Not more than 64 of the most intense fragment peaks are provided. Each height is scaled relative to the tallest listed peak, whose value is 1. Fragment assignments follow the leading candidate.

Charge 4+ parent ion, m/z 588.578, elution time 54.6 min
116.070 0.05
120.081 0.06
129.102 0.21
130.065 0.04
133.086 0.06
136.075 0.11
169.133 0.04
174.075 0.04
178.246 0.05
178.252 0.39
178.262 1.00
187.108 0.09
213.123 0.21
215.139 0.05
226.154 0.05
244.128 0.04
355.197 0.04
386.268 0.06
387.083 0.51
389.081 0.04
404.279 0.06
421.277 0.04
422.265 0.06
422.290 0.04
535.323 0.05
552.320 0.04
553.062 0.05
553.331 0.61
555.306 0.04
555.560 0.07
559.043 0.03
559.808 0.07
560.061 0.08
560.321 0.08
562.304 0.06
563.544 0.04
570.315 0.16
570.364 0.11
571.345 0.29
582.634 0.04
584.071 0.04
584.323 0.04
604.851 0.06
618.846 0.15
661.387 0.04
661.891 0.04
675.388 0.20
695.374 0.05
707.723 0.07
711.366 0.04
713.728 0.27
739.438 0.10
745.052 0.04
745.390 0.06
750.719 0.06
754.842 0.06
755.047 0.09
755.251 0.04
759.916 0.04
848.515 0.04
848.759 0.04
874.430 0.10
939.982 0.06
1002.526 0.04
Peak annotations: 116.070 = y1 +P, 213.123 = y2 +P, 711.366 = y7, 874.430 = y8 +Y, 1002.526 = y9 +K, 562.304 = b10++, 618.846 = b11++ +I, 675.388 = b12++ +I, 739.438 = b13++ +K, 713.728 = b19+++, 584.071 = precursor-H2O++++, 584.323 = precursor-NH3++++, 355.197 = internal EKP, 136.075 = imm(Y)
Best match: [-17.0265]-QPPRARITGYIIKYEKPGSPP (confidence 90%)
Formula: C109H171N29O29
Theoretical neutral mass: 2350.2798 Da
Bonds covered: 7 of 20
From protein: Fibronectin (FN1, P02751)
Residues: 2015-2035
Stretches of unproven order: Q1-Y10, E15-S19

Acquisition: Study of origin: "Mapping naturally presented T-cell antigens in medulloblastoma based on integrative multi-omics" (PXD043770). Sample source (organism): Homo sapiens. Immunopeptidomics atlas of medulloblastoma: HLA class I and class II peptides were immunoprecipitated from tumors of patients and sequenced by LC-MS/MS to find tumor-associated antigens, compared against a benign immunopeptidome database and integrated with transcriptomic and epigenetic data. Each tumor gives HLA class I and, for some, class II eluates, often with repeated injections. Sample details: material: brain tumor tissue; clinical group: medulloblastoma; extract: HLA class II immunoprecipitation (Tü39 and L243). Proteolytic digestion was not part of the sample preparation. Instrument: Orbitrap Fusion Lumos (fragmentation by HCD).